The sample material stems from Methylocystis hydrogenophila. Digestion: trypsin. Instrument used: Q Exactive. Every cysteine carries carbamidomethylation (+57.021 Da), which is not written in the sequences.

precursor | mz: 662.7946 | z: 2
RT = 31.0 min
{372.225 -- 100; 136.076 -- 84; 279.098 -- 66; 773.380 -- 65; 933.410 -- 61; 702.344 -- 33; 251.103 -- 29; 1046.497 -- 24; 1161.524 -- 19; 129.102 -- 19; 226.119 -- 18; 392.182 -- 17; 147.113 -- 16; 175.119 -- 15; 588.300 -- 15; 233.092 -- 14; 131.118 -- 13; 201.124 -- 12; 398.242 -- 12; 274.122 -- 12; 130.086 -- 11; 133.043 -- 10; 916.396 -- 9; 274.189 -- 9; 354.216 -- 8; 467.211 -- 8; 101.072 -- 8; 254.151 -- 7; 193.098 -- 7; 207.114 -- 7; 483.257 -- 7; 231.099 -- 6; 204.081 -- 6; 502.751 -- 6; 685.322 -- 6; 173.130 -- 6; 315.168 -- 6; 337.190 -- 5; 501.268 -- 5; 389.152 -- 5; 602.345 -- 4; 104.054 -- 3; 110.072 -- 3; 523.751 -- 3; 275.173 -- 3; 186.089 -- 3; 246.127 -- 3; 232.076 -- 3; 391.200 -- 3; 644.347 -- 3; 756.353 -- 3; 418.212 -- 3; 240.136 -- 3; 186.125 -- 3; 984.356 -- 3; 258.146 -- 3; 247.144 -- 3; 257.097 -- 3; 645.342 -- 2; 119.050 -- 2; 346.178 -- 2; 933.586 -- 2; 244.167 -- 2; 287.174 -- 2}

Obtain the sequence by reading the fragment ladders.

With m/z 662.7946 and charge 2+, the precursor has a neutral mass of 1323.575 Da.

y series read C-terminus first; origin at water plus a proton (19.018):
y1 147.113: +128.095 = K
y2 275.173: +128.060 = Q
y3 372.225: +97.052 = P
y4 501.268: +129.043 = E
y5 588.300: +87.032 = S
y6 702.344: +114.044 = N
y7 773.380: +71.036 = A
y8 933.410: +160.030 = C(+57.02)
y9 1046.497: +113.087 = L/I
y10 1161.524: +115.027 = D
Delta mass, final y ion to intact peptide (MH+): 163.06 = Y

b ladder from the N-terminus, baseline proton = 1.007:
b2 279.098: +278.091 = perhaps D + Y, or F + M, or M + M(+15.99) (order unknown)
b3 392.182: +113.084 = L/I

YDLCANSEPQK, calculated mass 1323.577 Da, is the peptide that was matched. The masses do not tell L from I, so that choice is not read from the ladders.

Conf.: near certain, 99%
Peak annotations:
372.225 → y3
136.076 → immonium Y
279.098 → b2
773.380 → y7
933.410 → y8
702.344 → y6
251.103 → a2
1046.497 → y9
1161.524 → y10
129.102 → y1-H2O
226.119 → internal-PQ
392.182 → b3
147.113 → y1
588.300 → y5
274.122 → internal-LC
130.086 → y1-NH3
133.043 → immonium C(cam)
354.216 → y3-H2O
467.211 → y8 2+
101.072 → immonium Q
483.257 → y4-H2O
204.081 → internal-CA-CO
685.322 → y6-NH3
501.268 → y4
389.152 → internal-DLC
523.751 → y9 2+
275.173 → y2
186.089 → internal-AN
246.127 → internal-LC-CO
232.076 → internal-CA
756.353 → y7-NH3
258.146 → y2-NH3